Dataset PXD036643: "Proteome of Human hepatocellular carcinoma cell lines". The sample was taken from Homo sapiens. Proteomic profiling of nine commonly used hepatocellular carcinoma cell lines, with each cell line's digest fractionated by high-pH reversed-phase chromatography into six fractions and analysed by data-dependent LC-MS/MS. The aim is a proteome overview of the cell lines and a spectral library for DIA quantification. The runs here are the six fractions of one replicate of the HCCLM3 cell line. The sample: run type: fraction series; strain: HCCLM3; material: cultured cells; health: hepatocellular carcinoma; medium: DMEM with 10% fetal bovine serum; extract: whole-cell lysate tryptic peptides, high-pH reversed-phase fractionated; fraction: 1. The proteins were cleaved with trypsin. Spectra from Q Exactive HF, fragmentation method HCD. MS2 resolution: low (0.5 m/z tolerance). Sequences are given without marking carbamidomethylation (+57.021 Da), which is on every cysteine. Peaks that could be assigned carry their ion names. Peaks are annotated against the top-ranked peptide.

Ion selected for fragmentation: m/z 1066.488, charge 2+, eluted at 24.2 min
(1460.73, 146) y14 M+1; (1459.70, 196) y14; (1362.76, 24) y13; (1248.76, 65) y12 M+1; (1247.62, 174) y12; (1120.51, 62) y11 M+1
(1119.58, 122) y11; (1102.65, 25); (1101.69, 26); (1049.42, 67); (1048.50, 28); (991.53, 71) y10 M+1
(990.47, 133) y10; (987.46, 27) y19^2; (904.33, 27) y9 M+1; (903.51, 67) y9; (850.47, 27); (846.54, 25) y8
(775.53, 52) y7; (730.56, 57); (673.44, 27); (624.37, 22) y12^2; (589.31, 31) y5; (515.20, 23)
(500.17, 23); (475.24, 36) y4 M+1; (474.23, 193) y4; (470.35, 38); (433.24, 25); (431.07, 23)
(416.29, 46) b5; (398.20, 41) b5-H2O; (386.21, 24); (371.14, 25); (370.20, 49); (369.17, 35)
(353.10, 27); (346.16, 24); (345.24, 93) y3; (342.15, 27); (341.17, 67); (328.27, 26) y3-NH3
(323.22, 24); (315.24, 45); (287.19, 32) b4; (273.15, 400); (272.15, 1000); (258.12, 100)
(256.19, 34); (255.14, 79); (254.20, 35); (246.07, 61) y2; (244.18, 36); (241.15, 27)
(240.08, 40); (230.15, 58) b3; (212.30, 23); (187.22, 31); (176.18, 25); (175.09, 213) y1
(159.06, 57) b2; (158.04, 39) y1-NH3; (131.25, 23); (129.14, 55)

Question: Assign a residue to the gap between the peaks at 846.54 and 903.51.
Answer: The gap amounts to 56.97; the matching residue is glycine (G) at residue mass 57.02.

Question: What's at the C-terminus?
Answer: Arginine, symbol R.

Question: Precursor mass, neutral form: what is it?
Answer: Neutral mass = 2 × (m/z − 1.00728) = 2130.961 Da.

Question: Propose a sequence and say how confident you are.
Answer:
1) SAAGEQEPDKESGASVDEVAR, 0.99

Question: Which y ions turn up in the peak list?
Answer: y1, y2, y3, y4, y5, y7, y8, y9, y10, y11, y12, y13, y14 and y19.

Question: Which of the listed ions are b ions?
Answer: b2, b3, b4 and b5.

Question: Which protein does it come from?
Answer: Methionine aminopeptidase 2 (METAP2, P50579), residues 49 to 69.